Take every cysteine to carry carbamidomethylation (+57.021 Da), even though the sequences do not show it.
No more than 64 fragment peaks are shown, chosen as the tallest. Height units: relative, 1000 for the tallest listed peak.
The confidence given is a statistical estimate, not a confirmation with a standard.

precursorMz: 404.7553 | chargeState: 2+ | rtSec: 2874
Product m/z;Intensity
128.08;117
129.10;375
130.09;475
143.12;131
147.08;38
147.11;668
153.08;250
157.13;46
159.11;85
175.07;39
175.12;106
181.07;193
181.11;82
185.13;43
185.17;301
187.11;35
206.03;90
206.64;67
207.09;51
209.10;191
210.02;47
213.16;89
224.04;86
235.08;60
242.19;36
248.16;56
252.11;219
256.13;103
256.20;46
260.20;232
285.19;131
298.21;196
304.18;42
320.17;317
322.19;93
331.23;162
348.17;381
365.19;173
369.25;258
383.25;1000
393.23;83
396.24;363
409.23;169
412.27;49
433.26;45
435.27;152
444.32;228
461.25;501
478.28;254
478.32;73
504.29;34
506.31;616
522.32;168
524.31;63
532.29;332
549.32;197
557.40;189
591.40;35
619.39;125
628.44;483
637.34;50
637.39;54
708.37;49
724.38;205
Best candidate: (carb)-HALLAIK
Confidence: 0.90
Close rivals: none close
Mods: carbamylation on the N-terminus
Molecular formula: C37H65N11O9
Calculated mass: 807.4967 Da
Explained intensity: 43%
Bonds covered: 6 of 6
Source protein: [Fe] hydrogenase, HymB subunit (hymB, A0A916KM88)
Location: 271-277
Taxon: Dehalococcoides mccartyi
Precursor neutral mass: 807.496 Da
Order taken from the database: none
Peak identities: 129.10 -> y1-H2O, 130.09 -> y1-NH3, 147.11 -> y1, 153.08 -> a1, 181.07 -> b1, 242.19 -> y2-H2O, 252.11 -> b2, 260.20 -> y2, 298.21 -> int ALL, 331.23 -> y3, 365.19 -> b3, 369.25 -> int ALLA, 396.24 -> precursor-NH3++, 444.32 -> y4, 478.28 -> b4, 549.32 -> b5, 557.40 -> y5, 628.44 -> y6

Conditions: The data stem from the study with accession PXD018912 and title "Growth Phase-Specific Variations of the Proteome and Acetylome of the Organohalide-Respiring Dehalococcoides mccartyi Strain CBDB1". Organism of origin: Dehalococcoides mccartyi CBDB1. Recorded for this sample: strain: CBDB1; material: cells; medium: carbonate-buffered synthetic medium with acetate, hydrogen and 1,2,3-trichlorobenzene. Cleavage enzyme: trypsin.